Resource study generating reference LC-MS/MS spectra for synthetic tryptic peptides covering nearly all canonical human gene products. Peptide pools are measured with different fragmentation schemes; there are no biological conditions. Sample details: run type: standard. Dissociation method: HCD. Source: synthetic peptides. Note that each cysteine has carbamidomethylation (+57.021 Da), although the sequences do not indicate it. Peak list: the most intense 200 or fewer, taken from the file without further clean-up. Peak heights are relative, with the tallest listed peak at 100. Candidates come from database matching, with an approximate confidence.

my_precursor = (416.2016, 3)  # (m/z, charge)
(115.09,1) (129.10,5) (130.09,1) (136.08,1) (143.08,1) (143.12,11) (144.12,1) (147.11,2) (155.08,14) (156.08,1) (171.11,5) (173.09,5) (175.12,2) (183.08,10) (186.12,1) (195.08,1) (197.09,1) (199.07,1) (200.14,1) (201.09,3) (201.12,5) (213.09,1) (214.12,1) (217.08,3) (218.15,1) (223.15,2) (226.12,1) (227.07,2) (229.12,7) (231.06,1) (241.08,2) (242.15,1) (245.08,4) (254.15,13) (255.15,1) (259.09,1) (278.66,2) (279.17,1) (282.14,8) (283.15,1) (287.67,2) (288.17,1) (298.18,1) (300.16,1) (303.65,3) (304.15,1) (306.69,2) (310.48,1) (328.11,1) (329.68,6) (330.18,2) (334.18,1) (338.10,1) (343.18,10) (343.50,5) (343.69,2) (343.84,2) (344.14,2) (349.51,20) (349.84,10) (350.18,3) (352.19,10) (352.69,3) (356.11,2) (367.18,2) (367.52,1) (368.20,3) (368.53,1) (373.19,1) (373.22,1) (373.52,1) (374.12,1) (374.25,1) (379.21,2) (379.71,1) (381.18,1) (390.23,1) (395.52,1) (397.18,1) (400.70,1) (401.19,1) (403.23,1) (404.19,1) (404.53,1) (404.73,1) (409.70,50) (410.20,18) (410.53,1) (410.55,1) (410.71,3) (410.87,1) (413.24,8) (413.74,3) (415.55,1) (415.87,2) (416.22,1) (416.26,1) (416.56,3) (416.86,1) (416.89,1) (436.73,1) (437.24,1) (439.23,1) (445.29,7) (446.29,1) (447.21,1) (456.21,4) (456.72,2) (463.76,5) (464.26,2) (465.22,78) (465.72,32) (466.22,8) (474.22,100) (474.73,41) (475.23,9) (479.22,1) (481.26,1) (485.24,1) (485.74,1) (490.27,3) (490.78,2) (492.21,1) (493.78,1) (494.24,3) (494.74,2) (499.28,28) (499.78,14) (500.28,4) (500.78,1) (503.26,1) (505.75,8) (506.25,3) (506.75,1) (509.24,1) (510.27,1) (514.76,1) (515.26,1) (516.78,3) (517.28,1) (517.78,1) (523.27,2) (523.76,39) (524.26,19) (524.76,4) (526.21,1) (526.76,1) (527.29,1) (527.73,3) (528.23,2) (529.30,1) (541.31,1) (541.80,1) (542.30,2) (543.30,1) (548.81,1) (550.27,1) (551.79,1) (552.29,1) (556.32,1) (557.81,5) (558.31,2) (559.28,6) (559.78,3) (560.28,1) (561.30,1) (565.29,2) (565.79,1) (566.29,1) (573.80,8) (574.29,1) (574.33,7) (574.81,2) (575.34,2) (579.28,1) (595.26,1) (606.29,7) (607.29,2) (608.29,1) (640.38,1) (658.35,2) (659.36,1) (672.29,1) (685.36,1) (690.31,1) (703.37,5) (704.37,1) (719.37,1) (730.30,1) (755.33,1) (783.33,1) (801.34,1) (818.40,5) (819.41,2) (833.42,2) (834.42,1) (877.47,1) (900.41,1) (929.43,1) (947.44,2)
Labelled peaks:
y1+ +K 147.11
y2+ +A 218.15
y3+ +R 374.25
y4+ +A 445.29
y4++ 223.15
y5+ +E 574.33
y5++ 287.67
y6+ +E 703.37
y6++ 352.19
y7+ +D 818.40
y7++ 409.70
y8+ +E 947.44
y8++ 474.22
y9++ +V 523.76
y9+++ 349.51
y10++ +A 559.28
y10+++ 373.19
b2+ +EA 201.09
b3+ +V 300.16
y1-H2O+ 129.10
y1-NH3+ 130.09
y2-H2O+ 200.14
y2-NH3+ 201.12
y5-H2O+ 556.32
y5-H2O++ 278.66
y6-H2O+ 685.36
y6-H2O++ 343.18
y7-H2O++ 400.70
y7-NH3++ 401.19
y8-H2O+ 929.43
y8-H2O++ 465.22
y9-H2O++ 514.76
y10-H2O++ 550.27
b2-H2O+ 183.08
b3-H2O+ 282.14
b5-H2O+ 526.21
a2+ 173.09
parent-NH3+++ 410.53
internal AV-CO 143.12
internal AV 171.11
internal ED-CO 217.08
internal ED-H2O 227.07
internal VE 229.12
internal EE-H2O 241.08
internal ED 245.08
internal EE 259.09
internal VED 344.14
internal EDE-H2O 356.11
internal EDE 374.12
internal AV-CO 13C 144.12
y5-H2O++ 13C 279.17
b3-H2O+ 13C 283.15
y5++ 13C 288.17
y6-H2O++ 13C 343.69
y9+++ 13C 349.84
y9+++ 13C2 350.18
y6++ 13C 352.69
y10+++ 13C 373.52
y7++ 13C 410.20
y7++ 13C2 410.71
parent-NH3+++ 13C 410.87
y4+ 13C 446.29
y8-H2O++ 13C 465.72
y8-H2O++ 13C2 466.22
y8++ 13C 474.73
y8++ 13C2 475.23
y9-H2O++ 13C 515.26
y9++ 13C 524.26
y9++ 13C2 524.76
y10++ 13C 559.78
y10++ 13C2 560.28
y6+ 13C 704.37
Sequence: EAVEDEEARAK (almost certain)
Error: -0.6 ppm | Explained intensity: 69% | Precursor neutral mass: 1245.583 Da